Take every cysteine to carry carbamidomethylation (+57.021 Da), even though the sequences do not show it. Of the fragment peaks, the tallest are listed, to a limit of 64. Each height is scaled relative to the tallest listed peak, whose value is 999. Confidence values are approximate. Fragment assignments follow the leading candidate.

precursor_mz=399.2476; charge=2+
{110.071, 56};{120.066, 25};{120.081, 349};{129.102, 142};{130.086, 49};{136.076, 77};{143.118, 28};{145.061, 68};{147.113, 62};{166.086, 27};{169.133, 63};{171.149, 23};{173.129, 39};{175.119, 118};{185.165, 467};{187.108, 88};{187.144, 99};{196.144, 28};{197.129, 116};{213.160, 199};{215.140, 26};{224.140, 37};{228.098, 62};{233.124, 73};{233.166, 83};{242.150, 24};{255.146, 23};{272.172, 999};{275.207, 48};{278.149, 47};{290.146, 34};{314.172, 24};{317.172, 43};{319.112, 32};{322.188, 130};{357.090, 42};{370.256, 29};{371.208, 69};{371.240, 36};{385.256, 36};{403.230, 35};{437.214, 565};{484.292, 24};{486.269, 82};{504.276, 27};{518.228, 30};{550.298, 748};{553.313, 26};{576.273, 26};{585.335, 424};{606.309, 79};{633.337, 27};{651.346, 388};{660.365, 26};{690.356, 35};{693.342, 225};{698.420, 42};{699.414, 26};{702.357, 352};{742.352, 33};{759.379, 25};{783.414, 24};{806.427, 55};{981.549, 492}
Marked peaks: y1 = 175.119 | a2 = 185.165 | b2 = 213.160 | y2-NH3 = 255.146 | y2 = 272.172 | internal VVD = 314.172 | y4 = 486.269 | y5 = 585.335 | y6 = 698.420
Top hit: VIVVDPR (98%)
Precursor error: -0.1 ppm | Explained intensity: 30% | Cleavages seen: 5 of 6 | Measured neutral mass: 796.481 Da | Residues the ladder does not order: V4-D5

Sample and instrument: The protease used was trypsin. MS instrument: Orbitrap Exploris 480.